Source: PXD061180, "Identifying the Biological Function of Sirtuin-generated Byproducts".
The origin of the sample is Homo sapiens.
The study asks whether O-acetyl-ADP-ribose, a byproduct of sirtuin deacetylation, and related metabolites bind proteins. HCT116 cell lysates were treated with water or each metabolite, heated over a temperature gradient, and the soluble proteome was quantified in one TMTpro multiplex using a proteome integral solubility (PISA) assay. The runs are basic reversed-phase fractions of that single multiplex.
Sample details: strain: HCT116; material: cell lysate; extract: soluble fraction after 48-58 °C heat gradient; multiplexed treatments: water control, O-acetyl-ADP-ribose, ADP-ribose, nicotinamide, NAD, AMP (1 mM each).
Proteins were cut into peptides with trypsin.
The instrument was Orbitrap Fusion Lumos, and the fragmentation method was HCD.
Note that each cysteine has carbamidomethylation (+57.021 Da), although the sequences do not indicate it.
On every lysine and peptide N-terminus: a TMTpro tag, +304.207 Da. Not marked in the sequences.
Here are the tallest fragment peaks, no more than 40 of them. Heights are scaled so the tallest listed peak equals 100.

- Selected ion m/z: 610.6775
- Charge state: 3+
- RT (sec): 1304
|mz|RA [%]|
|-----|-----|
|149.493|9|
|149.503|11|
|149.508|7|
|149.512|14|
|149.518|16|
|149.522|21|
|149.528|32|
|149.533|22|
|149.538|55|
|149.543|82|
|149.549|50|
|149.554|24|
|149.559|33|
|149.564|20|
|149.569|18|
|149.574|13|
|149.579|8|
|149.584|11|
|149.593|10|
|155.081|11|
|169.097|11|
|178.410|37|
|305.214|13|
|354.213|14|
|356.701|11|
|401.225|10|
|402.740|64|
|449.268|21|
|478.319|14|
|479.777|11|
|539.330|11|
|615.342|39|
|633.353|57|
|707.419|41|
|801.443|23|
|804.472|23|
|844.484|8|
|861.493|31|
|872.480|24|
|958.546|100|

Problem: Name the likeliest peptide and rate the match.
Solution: GSPSPAAPGPPAGPLPR
Probability: 0.99
Alternatives: none close

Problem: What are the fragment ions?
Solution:
155.08	internal-PG
169.10	internal-PA
305.21	whole tag
354.21	y7²⁺
402.74	y8²⁺
449.27	b2
479.78	y10²⁺
539.33	y5
615.34	b4-H2O
633.35	b4
707.42	y7
801.44	b6
804.47	y8
844.48	a7
861.49	y9
872.48	b7
958.55	y10

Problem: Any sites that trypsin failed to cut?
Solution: No site was missed.

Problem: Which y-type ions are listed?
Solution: y5, y7, y8, y9 and y10.

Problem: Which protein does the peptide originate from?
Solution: Capping protein, Arp2/3 and myosin-I linker protein 2 (CARMIL2, Q6F5E8), residues 990 to 1006.